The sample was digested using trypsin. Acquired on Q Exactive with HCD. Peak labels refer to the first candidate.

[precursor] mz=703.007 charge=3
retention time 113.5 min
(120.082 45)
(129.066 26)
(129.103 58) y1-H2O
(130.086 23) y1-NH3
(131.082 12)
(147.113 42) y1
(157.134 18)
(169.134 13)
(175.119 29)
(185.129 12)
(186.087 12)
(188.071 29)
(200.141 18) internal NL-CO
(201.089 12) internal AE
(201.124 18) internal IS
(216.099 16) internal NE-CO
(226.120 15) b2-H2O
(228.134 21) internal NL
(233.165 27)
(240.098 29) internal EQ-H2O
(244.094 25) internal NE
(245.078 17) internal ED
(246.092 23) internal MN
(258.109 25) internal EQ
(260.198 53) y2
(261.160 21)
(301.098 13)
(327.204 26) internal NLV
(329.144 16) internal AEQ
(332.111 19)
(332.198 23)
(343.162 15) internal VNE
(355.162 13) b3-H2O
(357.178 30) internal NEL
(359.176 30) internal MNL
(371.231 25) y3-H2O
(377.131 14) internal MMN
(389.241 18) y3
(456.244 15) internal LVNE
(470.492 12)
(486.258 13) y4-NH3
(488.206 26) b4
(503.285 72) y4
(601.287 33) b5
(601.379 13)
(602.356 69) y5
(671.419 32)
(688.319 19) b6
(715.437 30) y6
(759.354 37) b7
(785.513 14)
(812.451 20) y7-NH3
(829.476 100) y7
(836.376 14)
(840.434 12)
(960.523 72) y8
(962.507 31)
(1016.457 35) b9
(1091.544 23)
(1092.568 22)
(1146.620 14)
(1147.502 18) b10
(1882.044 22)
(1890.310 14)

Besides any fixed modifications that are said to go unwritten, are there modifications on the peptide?
No, there is none to report.

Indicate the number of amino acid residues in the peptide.
It contains 18 residues.

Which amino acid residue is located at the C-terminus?
K (lysine).

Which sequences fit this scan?
DKEDISAEQMMNLVNELK [near certain]